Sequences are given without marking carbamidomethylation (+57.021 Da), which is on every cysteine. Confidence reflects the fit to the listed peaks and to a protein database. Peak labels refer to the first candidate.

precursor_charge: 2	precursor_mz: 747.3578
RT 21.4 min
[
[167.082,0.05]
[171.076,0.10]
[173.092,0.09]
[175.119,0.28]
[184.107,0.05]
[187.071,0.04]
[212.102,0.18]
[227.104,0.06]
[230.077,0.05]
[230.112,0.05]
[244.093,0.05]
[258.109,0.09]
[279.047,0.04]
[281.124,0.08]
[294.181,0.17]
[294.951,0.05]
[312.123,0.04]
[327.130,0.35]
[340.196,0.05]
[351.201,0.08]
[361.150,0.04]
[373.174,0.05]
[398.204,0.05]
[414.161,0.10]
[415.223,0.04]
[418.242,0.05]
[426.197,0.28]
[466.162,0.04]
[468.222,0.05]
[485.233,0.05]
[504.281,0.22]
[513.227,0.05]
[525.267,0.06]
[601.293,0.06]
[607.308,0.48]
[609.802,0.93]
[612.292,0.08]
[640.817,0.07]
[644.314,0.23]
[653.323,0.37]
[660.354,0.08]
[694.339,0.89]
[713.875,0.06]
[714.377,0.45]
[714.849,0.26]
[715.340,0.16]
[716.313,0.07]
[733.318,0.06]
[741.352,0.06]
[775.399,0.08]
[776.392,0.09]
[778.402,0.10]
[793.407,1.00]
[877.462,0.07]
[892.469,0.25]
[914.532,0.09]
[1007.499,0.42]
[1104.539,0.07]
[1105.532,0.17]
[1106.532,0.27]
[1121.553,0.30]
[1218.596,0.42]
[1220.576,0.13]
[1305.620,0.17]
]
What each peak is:
- 171.076: b2-H2O
- 184.107: int(PN-CO)
- 212.102: int(PN)
- 230.077: int(ND)
- 258.109: b3-H2O
- 294.181: y2
- 327.130: int(PND)
- 373.174: b4
- 414.161: int(SPND)
- 426.197: int(PNDV)
- 525.267: int(PNDVV)
- 601.293: y11-NH3^2
- 607.308: y5
- 609.802: y11^2
- 644.314: y12-H2O^2
- 653.323: y12^2
- 694.339: y6
- 775.399: y7-H2O
- 776.392: y7-NH3
- 793.407: y7
- 892.469: y8
- 1007.499: y9
- 1121.553: y10
- 1218.596: y11
- 1305.620: y12
Peptide matches: {"TSSPNDVVSPSEFK": "99%"}
PTMs: none
Chemical formula: C64H100N16O25
Mass error: -2.3 ppm
Explained intensity: 65%
Protein match: Ubiquitin carboxyl-terminal hydrolase 2 (USP2, O75604)
Precursor neutral mass: 1492.701 Da

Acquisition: The sample was obtained from Homo sapiens. Recorded for this sample: run type: fraction series; strain: Jurkat; material: cell lysate; extract: ubiquitinated peptides (COFRADIC enrichment); method: Q Exactive. MS2 fragmentation method: HCD.